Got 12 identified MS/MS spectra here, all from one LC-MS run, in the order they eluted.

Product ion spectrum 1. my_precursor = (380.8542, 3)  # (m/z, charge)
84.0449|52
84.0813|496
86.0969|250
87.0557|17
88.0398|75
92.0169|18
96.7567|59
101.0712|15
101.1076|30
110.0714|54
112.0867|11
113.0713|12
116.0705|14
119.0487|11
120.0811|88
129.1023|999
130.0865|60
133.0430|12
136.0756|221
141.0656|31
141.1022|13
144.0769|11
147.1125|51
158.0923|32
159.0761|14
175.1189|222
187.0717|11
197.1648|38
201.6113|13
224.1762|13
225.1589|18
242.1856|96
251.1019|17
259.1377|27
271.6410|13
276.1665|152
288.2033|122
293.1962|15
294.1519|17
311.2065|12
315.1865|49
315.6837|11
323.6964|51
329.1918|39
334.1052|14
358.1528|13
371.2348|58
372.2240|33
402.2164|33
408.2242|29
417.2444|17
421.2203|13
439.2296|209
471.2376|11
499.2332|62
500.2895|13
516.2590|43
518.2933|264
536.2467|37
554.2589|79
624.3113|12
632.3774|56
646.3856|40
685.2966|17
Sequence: KLC(cam)NADYTR
Est. probability: 99%
Also possible: none
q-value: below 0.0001
Observed mass: 1139.541 Da
Residues the ladder does not order: K1-L2
Fragment ions: 84.0813 -> imm. K-17 | 86.0969 -> imm. L/I | 175.1189 -> y1 | 136.0756 -> imm. Y | 439.2296 -> y3 | 276.1665 -> y2 | 242.1856 -> b2 | 554.2589 -> y4 | 88.0398 -> imm. D | 499.2332 -> b4-17 | 516.2590 -> b4 | 536.2467 -> y4-18 | 402.2164 -> b3 | 158.0923 -> y1-17 | 101.1076 -> a1 | 259.1377 -> y2-17 | 225.1589 -> b2-17 | 294.1519 -> b5(2+) | 685.2966 -> b6-17 | 87.0557 -> imm. N | 201.6113 -> b3(2+) | 421.2203 -> y3-18 | 224.1762 -> b2-18 | 133.0430 -> imm. C(cam) | 112.0867 -> imm. R-17

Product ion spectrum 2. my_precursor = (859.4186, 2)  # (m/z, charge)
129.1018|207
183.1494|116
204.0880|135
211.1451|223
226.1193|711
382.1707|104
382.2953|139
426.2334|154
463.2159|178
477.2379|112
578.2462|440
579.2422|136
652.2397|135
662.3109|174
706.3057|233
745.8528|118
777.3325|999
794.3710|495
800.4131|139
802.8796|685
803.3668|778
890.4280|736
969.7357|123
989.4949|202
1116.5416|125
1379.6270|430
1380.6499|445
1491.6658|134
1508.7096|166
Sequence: LPQSSSEVIAQDNSDK
Est. probability: 99%
Also possible: none
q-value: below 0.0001
Observed mass: 1716.823 Da
Residues the ladder does not order: S5-E7, N13-K16
Fragment ions: 777.3325 -> y7 | 890.4280 -> y8 | 226.1193 -> internal PQ | 802.8796 -> y15(2+) | 794.3710 -> y15-17(2+) | 578.2462 -> y5 | 1379.6270 -> y13 | 706.3057 -> y6 | 211.1451 -> b2 | 129.1018 -> y1-18 | 989.4949 -> y9 | 463.2159 -> y4 | 426.2334 -> b4 | 183.1494 -> a2

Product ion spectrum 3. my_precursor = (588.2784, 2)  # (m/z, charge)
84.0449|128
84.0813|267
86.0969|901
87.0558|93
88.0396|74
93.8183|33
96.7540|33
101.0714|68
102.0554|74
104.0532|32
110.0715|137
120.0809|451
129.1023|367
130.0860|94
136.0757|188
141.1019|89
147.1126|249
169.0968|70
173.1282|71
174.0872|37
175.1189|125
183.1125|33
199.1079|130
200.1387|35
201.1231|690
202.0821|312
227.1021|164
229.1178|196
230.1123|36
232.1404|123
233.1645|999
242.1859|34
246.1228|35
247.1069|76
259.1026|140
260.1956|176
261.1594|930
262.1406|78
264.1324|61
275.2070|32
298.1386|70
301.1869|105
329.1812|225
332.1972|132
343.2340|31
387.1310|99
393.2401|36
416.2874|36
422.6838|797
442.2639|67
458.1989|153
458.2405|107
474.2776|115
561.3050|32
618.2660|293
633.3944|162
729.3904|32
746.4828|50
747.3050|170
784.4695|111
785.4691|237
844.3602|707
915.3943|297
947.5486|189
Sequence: LFAPEC(cam)PEGR
Est. probability: 99%
Also possible: none
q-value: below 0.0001
Observed mass: 1174.542 Da
Residues the ladder does not order: L1-F2, P7-E8
Fragment ions: 233.1645 -> a2 | 261.1594 -> b2 | 86.0969 -> imm. L/I | 422.6838 -> y7(2+) | 844.3602 -> y7 | 120.0809 -> imm. F | 915.3943 -> y8 | 618.2660 -> y5 | 747.3050 -> y6 | 227.1021 -> internal PE | 458.1989 -> y8(2+) | 332.1972 -> b3 | 199.1079 -> internal PE-28 | 84.0449 -> imm. E-18 | 175.1189 -> y1 | 232.1404 -> y2 | 458.2405 -> y4 | 387.1310 -> internal PEC(cam) | 141.1019 -> internal AP-28 | 102.0554 -> imm. E | 169.0968 -> internal AP | 298.1386 -> internal APE

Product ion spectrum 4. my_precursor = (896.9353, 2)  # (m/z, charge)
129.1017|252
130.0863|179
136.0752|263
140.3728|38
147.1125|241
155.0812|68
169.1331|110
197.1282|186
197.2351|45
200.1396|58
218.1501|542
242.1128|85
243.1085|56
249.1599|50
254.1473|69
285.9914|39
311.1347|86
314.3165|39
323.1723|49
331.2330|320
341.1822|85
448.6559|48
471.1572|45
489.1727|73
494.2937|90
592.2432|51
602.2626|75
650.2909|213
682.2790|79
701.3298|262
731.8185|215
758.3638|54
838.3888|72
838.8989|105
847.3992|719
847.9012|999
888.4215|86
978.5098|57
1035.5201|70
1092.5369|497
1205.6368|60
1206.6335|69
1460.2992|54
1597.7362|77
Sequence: VPGSSC(cam)IGGNQNQYLAK
Est. probability: 99%
Also possible: none
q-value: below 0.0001
Observed mass: 1791.856 Da
Residues the ladder does not order: S5-C6, N10-Q13
Fragment ions: 847.9012 -> y16(2+) M+1 | 847.3992 -> y16(2+) | 218.1501 -> y2 | 1092.5369 -> y10 | 331.2330 -> y3 | 136.0752 -> imm. Y | 701.3298 -> b7 | 129.1017 -> y1-18 | 147.1125 -> y1 | 197.1282 -> b2 | 130.0863 -> y1-17 | 169.1331 -> a2 | 838.8989 -> y16-17(2+) | 494.2937 -> y4 | 888.4215 -> precursor-17(2+) | 341.1822 -> b4 | 242.1128 -> internal PGS | 602.2626 -> internal PGSSC(cam)I | 489.1727 -> internal PGSSC(cam) | 838.3888 -> y16-18(2+) | 1035.5201 -> y9 | 1206.6335 -> y11 M+1 | 254.1473 -> b3 | 155.0812 -> internal PG | 1205.6368 -> y11 | 200.1396 -> y2-18 | 978.5098 -> y8 | 243.1085 -> internal NQ | 323.1723 -> b4-18

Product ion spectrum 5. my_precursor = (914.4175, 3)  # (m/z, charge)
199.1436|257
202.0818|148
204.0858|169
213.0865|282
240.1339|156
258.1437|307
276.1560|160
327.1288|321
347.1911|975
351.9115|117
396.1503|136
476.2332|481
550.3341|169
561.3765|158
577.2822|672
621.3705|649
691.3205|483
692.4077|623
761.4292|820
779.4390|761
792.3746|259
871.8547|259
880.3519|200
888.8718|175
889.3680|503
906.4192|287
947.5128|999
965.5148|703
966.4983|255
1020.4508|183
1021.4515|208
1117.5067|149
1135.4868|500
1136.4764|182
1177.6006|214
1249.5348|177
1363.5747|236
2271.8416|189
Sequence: VVLTHAASWPDNSNNDNNTNTEAEK
Est. probability: 99%
Also possible: none
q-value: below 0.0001
Observed mass: 2740.231 Da
Residues the ladder does not order: L3-H5, P10-D11, N12-S13, E24-K25
Fragment ions: 947.5128 -> b9-18 | 347.1911 -> y3 | 761.4292 -> b8-18 | 779.4390 -> b8 | 965.5148 -> b9 | 577.2822 -> y5 | 621.3705 -> b6 | 692.4077 -> b7 | 1135.4868 -> y10 | 691.3205 -> y6 | 476.2332 -> y4 | 327.1288 -> internal PDN | 258.1437 -> y2-18 | 906.4192 -> y8 | 213.0865 -> internal PD | 792.3746 -> y7 | 199.1436 -> b2 | 1363.5747 -> y12 | 1177.6006 -> b11 | 1021.4515 -> y9 M+1 | 880.3519 -> y16-17(2+) | 1020.4508 -> y9 | 1249.5348 -> y11 | 888.8718 -> y16(2+) | 550.3341 -> b5 | 276.1560 -> y2 | 202.0818 -> internal NS

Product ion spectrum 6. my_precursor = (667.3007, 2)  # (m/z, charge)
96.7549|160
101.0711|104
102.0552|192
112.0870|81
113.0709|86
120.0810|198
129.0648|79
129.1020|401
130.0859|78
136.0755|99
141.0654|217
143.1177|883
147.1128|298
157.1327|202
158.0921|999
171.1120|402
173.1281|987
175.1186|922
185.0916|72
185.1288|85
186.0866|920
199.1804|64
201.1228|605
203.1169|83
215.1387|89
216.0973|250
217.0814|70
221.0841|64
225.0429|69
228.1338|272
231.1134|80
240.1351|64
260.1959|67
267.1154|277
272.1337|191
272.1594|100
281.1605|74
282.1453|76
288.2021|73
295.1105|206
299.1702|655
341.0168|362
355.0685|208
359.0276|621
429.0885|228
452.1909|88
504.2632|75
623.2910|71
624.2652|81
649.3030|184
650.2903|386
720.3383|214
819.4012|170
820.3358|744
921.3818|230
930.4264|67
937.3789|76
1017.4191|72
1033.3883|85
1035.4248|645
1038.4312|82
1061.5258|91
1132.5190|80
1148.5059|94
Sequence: NAINTPSWC(cam)DR
Est. probability: 99%
Also possible: none
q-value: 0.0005
Observed mass: 1332.587 Da
Residues the ladder does not order: N1-A2, P6-D10
Fragment ions: 158.0921 -> a2 | 175.1186 -> y1 | 186.0866 -> b2 | 820.3358 -> y6 | 299.1702 -> b3 | 1035.4248 -> y8 | 921.3818 -> y7 | 272.1337 -> y2-18 | 1148.5059 -> y9 | 452.1909 -> y7-18(2+) | 112.0870 -> imm. R-17 | 282.1453 -> b3-17 | 281.1605 -> b3-18 | 1017.4191 -> y8-18

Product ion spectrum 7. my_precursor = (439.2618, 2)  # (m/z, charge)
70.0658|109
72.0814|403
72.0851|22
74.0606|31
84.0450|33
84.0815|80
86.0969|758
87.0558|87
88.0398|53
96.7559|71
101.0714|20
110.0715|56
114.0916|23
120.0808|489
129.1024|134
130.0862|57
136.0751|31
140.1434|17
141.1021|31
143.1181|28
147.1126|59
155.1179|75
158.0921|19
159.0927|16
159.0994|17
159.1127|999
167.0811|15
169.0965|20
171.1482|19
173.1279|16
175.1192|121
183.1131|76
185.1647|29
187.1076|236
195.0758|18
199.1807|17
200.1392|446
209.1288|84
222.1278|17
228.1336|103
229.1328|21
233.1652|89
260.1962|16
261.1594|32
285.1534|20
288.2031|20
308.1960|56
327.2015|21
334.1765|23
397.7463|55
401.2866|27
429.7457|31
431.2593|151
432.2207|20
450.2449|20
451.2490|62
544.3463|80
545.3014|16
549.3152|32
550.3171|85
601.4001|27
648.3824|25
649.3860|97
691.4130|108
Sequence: SVFLGNIK
Est. probability: 98%
Also possible: none
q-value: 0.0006
Observed mass: 876.509 Da
Residues the ladder does not order: S1-V2, G5-N6
Fragment ions: 159.1127 -> a2 | 86.0969 -> imm. L/I | 120.0808 -> imm. F | 72.0814 -> imm. V | 187.1076 -> b2 | 431.2593 -> y4 | 129.1024 -> y1-18 | 691.4130 -> y6 | 233.1652 -> internal FL-28 | 87.0558 -> imm. N | 544.3463 -> y5 | 84.0815 -> imm. K-17 | 147.1126 -> y1 | 130.0862 -> y1-17 | 261.1594 -> internal FL | 334.1765 -> b3 | 432.2207 -> internal FLGN | 169.0965 -> b2-18 | 285.1534 -> internal LGN | 260.1962 -> y2
Apparently also in the isolation window: NIVVGFAR [z=2] - 175.1192 -> y1 | 228.1336 -> b2 | 327.2015 -> b3 | 450.2449 -> y4 | 549.3152 -> y5 | 648.3824 -> y6

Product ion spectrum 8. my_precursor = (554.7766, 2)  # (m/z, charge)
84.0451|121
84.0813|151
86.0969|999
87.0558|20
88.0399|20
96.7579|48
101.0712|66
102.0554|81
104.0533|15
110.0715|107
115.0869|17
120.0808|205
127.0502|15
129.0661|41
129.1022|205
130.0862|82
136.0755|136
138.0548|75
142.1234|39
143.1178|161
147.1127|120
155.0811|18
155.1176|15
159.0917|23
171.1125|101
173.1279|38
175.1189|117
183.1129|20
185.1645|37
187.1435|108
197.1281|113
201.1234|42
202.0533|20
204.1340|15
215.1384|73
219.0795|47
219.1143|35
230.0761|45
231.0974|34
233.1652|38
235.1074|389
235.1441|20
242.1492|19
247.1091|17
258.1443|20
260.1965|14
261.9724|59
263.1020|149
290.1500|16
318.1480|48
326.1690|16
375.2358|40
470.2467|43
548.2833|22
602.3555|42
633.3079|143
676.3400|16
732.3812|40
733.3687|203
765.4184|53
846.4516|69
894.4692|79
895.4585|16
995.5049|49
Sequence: DFIGQC(cam)LQK
Est. probability: 99%
Also possible: none
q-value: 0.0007
Observed mass: 1107.539 Da
Residues the ladder does not order: D1-F2, C6-Q8
Fragment ions: 86.0969 -> imm. L/I | 235.1074 -> a2 | 120.0808 -> imm. F | 129.1022 -> y1-18 | 733.3687 -> y6 | 143.1178 -> internal IG-28 | 84.0813 -> imm. K-17 | 263.1020 -> b2 | 84.0451 -> imm. Q-17 | 147.1127 -> y1 | 171.1125 -> internal IG | 130.0862 -> y1-17 | 846.4516 -> y7 | 101.0712 -> imm. Q | 548.2833 -> y4 | 258.1443 -> y2-17 | 88.0399 -> a1 | 242.1492 -> internal LQ | 676.3400 -> y5

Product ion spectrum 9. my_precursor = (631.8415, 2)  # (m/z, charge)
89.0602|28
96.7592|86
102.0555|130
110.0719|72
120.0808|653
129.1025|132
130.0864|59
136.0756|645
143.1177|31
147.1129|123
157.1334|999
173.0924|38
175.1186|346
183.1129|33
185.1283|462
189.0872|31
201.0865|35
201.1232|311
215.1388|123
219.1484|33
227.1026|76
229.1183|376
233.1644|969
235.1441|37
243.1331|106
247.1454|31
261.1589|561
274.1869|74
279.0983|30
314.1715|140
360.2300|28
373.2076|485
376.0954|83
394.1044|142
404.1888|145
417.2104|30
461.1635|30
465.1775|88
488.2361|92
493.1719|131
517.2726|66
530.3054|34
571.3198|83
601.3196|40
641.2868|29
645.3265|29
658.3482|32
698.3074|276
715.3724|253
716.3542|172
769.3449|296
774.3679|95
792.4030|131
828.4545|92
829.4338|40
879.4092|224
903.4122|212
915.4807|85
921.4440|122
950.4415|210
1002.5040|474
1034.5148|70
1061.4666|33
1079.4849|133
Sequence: FISSLGSPAEVR
Est. probability: 99%
Also possible: none
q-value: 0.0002
Observed mass: 1261.668 Da
Residues the ladder does not order: F1-I2, P8-E10
Fragment ions: 233.1644 -> a2 | 120.0808 -> imm. F | 261.1589 -> b2 | 175.1186 -> y1 | 715.3724 -> y7 | 102.0555 -> imm. E | 828.4545 -> y8 | 915.4807 -> y9 | 571.3198 -> y5 | 274.1869 -> y2 | 658.3482 -> y6 | 417.2104 -> b4-18
Apparently also in the isolation window: ALEAYDLDPEK [z=2] - 147.1129 -> y1 | 185.1283 -> b2 | 314.1715 -> b3 | 373.2076 -> y3 | 488.2361 -> y4 | 601.3196 -> y5 | 879.4092 -> y7 | 950.4415 -> y8 | 1079.4849 -> y9

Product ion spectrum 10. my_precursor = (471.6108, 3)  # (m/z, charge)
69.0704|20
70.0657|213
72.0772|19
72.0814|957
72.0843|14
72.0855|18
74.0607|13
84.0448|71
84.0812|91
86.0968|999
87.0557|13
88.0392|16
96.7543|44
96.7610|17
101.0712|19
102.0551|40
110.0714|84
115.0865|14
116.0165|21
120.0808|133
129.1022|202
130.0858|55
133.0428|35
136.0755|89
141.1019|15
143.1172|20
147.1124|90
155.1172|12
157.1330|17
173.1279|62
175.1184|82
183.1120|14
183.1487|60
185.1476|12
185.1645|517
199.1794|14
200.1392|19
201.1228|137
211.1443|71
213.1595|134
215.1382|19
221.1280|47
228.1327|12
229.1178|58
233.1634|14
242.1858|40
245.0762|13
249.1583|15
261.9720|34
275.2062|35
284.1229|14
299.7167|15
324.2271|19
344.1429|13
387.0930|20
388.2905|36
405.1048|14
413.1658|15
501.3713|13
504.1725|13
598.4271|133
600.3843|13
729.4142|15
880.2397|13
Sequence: VIVEDC(cam)VPILKK
Est. probability: 99%
Also possible: none
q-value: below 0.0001
Observed mass: 1411.811 Da
Residues the ladder does not order: V1-I2, V3-V7
Fragment ions: 86.0968 -> imm. L/I | 72.0814 -> imm. V | 185.1645 -> a2 | 70.0657 -> imm. P | 129.1022 -> y1-18 | 201.1228 -> internal VE-28 | 213.1595 -> b2 | 598.4271 -> y5 | 84.0812 -> imm. K-17 | 147.1124 -> y1 | 211.1443 -> internal PI | 84.0448 -> imm. E-18 | 183.1487 -> internal PI-28 | 229.1178 -> internal VE | 130.0858 -> y1-17 | 102.0551 -> imm. E | 242.1858 -> internal LK | 388.2905 -> y3 | 275.2062 -> y2 | 133.0428 -> imm. C(cam) | 387.0930 -> internal EDC(cam)-18 | 324.2271 -> internal PIL | 88.0392 -> imm. D | 299.7167 -> y5(2+) | 405.1048 -> internal EDC(cam) | 501.3713 -> y4 | 344.1429 -> internal VED | 74.0607 -> y1(2+) | 245.0762 -> internal ED | 504.1725 -> internal VEDC(cam)

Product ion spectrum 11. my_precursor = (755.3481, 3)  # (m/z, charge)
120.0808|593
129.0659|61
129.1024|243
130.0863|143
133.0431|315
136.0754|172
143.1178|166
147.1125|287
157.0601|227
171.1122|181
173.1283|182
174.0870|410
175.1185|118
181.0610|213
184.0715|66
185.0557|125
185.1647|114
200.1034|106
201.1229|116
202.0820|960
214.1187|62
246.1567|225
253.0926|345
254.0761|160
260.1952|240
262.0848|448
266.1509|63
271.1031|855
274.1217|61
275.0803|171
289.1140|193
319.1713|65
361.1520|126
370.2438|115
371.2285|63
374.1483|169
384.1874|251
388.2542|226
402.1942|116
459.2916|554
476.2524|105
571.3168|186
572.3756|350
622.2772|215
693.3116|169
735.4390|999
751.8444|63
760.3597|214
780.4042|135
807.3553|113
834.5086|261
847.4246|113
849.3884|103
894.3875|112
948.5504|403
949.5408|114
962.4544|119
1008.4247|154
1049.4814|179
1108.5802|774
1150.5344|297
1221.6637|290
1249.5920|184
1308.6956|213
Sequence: AVADDC(cam)LPPAFVNSNASSESGR
Est. probability: 90%
Also possible: none
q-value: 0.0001
Observed mass: 2263.022 Da
Residues the ladder does not order: A1-V2, A3-L7, P8-V12, S17-E19, S20-G21
Fragment ions: 120.0808 -> imm. F | 133.0431 -> imm. C(cam) | 622.2772 -> y6 | 760.3597 -> y15(2+) | 171.1122 -> b2 | 693.3116 -> y7 | 143.1178 -> a2 | 1008.4247 -> y10 | 175.1185 -> y1 | 807.3553 -> y8 | 894.3875 -> y9 | 319.1713 -> y3 | 751.8444 -> y15-17(2+)
Apparently also in the isolation window: NSSLC(cam)NVYLAQLK [z=2] - 147.1125 -> y1 | 202.0820 -> b2 | 260.1952 -> y2 | 289.1140 -> b3 | 388.2542 -> y3 | 402.1942 -> b4 | 459.2916 -> y4 | 572.3756 -> y5 | 735.4390 -> y6 | 834.5086 -> y7 | 948.5504 -> y8 | 1108.5802 -> y9 | 1221.6637 -> y10 | 1308.6956 -> y11

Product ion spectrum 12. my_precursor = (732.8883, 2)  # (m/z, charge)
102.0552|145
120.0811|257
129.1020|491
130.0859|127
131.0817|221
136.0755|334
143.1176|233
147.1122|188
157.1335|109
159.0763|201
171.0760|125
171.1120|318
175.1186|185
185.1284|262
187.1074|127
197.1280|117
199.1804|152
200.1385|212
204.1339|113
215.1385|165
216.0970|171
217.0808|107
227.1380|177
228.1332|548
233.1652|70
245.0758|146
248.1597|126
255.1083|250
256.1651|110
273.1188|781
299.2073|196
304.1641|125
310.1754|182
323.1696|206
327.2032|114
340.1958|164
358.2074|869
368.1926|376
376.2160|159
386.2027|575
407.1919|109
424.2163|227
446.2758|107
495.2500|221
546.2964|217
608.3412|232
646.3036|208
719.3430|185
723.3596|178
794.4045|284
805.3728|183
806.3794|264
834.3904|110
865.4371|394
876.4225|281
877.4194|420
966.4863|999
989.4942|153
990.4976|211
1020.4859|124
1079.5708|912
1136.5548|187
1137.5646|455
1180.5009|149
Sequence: SAGGIITAADLANYK
Est. probability: 99%
Also possible: none
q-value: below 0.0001
Observed mass: 1463.762 Da
Residues the ladder does not order: S1-A2
Fragment ions: 966.4863 -> y9 | 1079.5708 -> y10 | 358.2074 -> a5 | 273.1188 -> b4 | 386.2027 -> b5 | 228.1332 -> internal GGI | 129.1020 -> y1-18 | 865.4371 -> y8 | 368.1926 -> b5-18 | 136.0755 -> imm. Y | 171.1120 -> internal GI | 794.4045 -> y7 | 185.1284 -> internal LA | 255.1083 -> b4-18 | 143.1176 -> internal GI-28 | 608.3412 -> y5 | 424.2163 -> y3 | 131.0817 -> a2 | 495.2500 -> y4 | 159.0763 -> b2 | 147.1122 -> y1 | 310.1754 -> y2 | 723.3596 -> y6 | 216.0970 -> b3 | 215.1385 -> internal IT | 130.0859 -> y1-17 | 197.1280 -> internal IT-18 | 157.1335 -> internal LA-28 | 407.1919 -> y3-17

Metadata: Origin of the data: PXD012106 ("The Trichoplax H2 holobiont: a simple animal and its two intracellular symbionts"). In terms of species, the sample is from Trichoplax sp. H2. enzyme=trypsin. MS instrument: Q Exactive | fragmentation: HCD.